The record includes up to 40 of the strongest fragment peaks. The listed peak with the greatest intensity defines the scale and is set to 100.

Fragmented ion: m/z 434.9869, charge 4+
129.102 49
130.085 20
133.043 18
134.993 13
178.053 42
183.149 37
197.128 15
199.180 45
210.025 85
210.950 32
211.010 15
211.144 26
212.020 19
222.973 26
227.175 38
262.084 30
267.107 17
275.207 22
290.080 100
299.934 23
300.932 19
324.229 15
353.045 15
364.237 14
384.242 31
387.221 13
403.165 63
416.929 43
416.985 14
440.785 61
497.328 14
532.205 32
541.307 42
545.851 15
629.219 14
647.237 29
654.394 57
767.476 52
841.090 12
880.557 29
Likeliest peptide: C[+57.0215]ELEDPLILIHEKK, probability 99%
PTMs: carbamidomethylation on C1
Chemical formula: C77H129N19O24S
Calculated monoisotopic mass: 1735.9179 Da
Explained intensity: 70%
Bonds covered: 10 of 13
Measured neutral mass: 1735.918 Da
Order taken from the database: C1-E2, H11-E12
Matched peaks: 275.207 y2; 541.307 y4; 654.394 y5; 767.476 y6; 384.242 y6(2+); 880.557 y7; 440.785 y7(2+); 497.328 y8(2+); 545.851 y9(2+); 364.237 y9(3+); 290.080 b2; 403.165 b3; 532.205 b4; 647.237 b5; 129.102 y1-H2O; 130.085 y1-NH3; 387.221 y3-NH3; 629.219 b5-H2O; 133.043 a1; 262.084 a2; 183.149 int PL-CO; 199.180 int LI-CO; 211.144 int PL; 227.175 int LI; 267.107 int HE; 324.229 int PLI

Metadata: The sample under study is from Brassica oleracea var. botrytis. Acquired on Q Exactive.